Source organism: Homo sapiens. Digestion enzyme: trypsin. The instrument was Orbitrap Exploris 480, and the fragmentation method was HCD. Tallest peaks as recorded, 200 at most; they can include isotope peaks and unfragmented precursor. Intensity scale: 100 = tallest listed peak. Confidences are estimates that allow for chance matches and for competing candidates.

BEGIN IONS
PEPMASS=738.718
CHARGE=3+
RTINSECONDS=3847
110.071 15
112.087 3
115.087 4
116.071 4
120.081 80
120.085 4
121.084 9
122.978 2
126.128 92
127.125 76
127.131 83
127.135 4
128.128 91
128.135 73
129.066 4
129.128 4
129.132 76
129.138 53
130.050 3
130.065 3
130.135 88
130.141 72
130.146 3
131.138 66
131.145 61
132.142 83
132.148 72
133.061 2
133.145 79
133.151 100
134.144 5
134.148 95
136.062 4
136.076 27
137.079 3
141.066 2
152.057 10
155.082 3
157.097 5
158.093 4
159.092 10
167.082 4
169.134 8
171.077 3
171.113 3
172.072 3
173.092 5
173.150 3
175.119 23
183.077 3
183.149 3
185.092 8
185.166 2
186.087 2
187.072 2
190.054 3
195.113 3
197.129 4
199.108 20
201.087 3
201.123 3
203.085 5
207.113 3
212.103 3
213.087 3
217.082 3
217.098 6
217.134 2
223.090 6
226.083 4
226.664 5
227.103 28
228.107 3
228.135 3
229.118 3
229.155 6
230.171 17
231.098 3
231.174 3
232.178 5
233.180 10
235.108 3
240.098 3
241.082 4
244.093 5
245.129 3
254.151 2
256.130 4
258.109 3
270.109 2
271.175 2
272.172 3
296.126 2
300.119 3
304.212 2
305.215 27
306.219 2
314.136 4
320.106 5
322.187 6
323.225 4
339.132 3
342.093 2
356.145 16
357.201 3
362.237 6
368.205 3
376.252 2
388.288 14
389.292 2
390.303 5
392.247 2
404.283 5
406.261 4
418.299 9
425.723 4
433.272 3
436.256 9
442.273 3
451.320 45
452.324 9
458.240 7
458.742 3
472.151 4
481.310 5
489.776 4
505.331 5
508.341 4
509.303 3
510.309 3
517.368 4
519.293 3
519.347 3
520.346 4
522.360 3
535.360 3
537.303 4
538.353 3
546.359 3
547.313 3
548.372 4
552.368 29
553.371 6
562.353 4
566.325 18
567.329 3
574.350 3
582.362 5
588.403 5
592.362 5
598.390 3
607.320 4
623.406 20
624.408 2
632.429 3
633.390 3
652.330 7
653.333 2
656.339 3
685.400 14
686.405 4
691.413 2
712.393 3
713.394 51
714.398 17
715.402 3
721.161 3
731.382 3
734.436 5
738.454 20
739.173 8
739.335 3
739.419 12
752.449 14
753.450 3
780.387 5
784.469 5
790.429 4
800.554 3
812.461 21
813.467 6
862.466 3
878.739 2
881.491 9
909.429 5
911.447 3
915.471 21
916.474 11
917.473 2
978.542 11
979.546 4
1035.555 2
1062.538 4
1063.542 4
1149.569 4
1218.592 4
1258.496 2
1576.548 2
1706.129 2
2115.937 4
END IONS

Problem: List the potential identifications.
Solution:
- [+304.2071]-GFGFVCFSSPEEATK[+304.2071], 99%

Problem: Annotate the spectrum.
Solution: 133.15 = reporter; 134.15 = reporter; 126.13 = reporter; 128.13 = reporter; 130.14 = reporter; 132.14 = reporter; 127.13 = reporter; 120.08 = imm. F; 133.15 = reporter; 129.13 = reporter; 127.13 = reporter; 128.14 = reporter; 132.15 = reporter; 130.14 = reporter; 131.14 = reporter; 131.15 = reporter; 129.14 = reporter; 713.39 = b4+; 451.32 = y1+; 552.37 = y2+; 305.22 = whole tag; 812.46 = b5+; 915.47 = b6+; 623.41 = y3+; 566.33 = b3+; 714.40 = b4+ isotope; 356.15 = internal PEE; 752.45 = y4+; 685.40 = a4+; 916.47 = b6+ isotope; 978.54 = y6+; 121.08 = imm. F isotope; 881.49 = y5+; 452.32 = y1+ isotope; 362.24 = b1+; 553.37 = y2+ isotope; 813.47 = b5+ isotope; 734.44 = y4-H2O+; 784.47 = a5+; 134.14 = reporter; 481.31 = a2+; 129.13 = reporter; 314.14 = internal SPE; 1063.54 = b7+ isotope; 127.14 = reporter; 1218.59 = b9-H2O+; 979.55 = y6+ isotope; 489.78 = y6++; 1149.57 = b8+; 686.41 = a4+ isotope; 1062.54 = b7+; 567.33 = b3+ isotope; 715.40 = b4+ 2nd isotope; 753.45 = y4+ isotope; 130.15 = reporter; 509.30 = b2+; 917.47 = b6+ 2nd isotope; 624.41 = y3+ isotope; 306.22 = whole tag isotope; 296.13 = internal SPE-H2O

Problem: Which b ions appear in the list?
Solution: b1, b2, b3, b4, b5, b6, b7 and b8.

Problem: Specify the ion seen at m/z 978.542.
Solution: m/z 978.542 represents y6+, namely the last 6 residues (PEEATK), charge 1+.

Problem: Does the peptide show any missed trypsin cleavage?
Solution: No.

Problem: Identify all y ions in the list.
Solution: y1, y2, y3, y4, y5 and y6.